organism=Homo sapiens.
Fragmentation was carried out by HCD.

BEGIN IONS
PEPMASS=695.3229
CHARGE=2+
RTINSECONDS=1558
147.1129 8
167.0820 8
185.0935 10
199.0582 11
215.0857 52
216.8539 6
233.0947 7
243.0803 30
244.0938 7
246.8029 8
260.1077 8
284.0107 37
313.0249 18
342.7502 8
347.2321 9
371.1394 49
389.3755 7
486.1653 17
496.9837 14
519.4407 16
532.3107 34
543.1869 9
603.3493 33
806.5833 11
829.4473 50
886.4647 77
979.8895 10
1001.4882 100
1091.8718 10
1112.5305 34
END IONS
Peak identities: 147.11 (y1 +K) | 347.23 (y3 +TV) | 532.31 (y5 +GQ) | 603.35 (y6 +A) | 829.45 (y8 +PE) | 886.46 (y9 +G) | 1001.49 (y10 +D) | 1112.53 (y11-NH3) | 243.08 (b2-H2O) | 371.14 (b3-H2O) | 486.17 (b4-H2O) | 543.19 (b5-H2O) | 233.09 (a2) | 244.09 (int QD) | 260.11 (int MQ)
Best match: [+42.0106]-SMQDGPEAGQTVK (confidence 99%)
Formula: C56H92N16O23S
Calculated monoisotopic mass: 1388.6242 Da
Precursor mass error: +5.1 ppm
Matched intensity: 68%
Backbone bonds with an ion: 7 of 12
Neutral mass: 1388.631 Da